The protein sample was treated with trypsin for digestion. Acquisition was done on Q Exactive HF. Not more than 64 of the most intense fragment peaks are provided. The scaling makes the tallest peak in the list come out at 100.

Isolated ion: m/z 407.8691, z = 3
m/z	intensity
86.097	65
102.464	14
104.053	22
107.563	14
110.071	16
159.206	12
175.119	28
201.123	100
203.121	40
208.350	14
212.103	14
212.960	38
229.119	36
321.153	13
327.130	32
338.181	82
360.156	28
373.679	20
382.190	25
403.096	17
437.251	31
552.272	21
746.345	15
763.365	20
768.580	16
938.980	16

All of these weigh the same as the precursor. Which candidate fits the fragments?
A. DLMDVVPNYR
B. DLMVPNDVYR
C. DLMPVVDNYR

B = DLMVPNDVYR.

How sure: 99%
Identified fragments: 86.10 -> immonium L/I | 104.05 -> immonium M | 175.12 -> y1 | 201.12 -> a2 | 212.10 -> internal PN | 229.12 -> b2 | 321.15 -> y2-NH3 | 327.13 -> internal PND | 338.18 -> y2 | 360.16 -> b3 | 373.68 -> y6-NH3(2+) | 382.19 -> y6(2+) | 437.25 -> y3 | 552.27 -> y4 | 746.35 -> y6-NH3 | 763.37 -> y6